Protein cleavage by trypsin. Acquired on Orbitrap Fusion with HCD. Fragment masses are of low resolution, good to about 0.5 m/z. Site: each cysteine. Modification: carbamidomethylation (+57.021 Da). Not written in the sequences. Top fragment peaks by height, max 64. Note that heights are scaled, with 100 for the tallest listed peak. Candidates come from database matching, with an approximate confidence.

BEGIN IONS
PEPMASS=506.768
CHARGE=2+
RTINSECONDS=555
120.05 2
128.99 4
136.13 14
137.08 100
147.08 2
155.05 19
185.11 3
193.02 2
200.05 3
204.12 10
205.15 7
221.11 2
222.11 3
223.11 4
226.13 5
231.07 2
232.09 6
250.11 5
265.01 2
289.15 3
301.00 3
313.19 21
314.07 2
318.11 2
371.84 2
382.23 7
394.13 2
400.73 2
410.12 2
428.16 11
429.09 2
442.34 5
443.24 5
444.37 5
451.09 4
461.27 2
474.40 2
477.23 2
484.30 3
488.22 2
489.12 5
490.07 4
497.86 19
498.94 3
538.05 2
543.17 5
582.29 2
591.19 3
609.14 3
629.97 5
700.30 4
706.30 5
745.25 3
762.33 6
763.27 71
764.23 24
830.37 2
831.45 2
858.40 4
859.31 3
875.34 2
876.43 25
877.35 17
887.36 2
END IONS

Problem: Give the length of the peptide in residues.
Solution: Residue count: 9.

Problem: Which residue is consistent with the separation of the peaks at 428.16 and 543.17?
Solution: They sit 115.01 apart, and that matches aspartate (D) (residue mass 115.03).

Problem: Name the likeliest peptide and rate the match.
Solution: K[Label:13C(6)15N(2)]IGYDDSAK[Label:13C(6)15N(2)]
Probability correct: 99%

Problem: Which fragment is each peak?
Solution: 137.08 [y1-H2O], 763.27 [y7], 876.43 [y8], 764.23 [y7 M+1], 313.19 [y3], 497.86 [prec-H2O^2], 155.05 [y1], 877.35 [y8 M+1], 136.13 [immonium Y], 428.16 [y4], 232.09 [b2-H2O], 543.17 [y5], 226.13 [y2], 706.30 [y6], 250.11 [b2], 700.30 [b6], 222.11 [a2], 289.15 [b3-H2O], 745.25 [y7-H2O], 429.09 [y4 M+1], 410.12 [y4-H2O], 830.37 [a8]

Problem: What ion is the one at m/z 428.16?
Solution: The signal at m/z 428.16 is annotated y4: the last 4 residues (DSAK), charge 1+.

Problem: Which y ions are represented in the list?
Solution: y1, y2, y3, y4, y5, y6, y7 and y8.

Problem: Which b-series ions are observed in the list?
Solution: b2 and b6.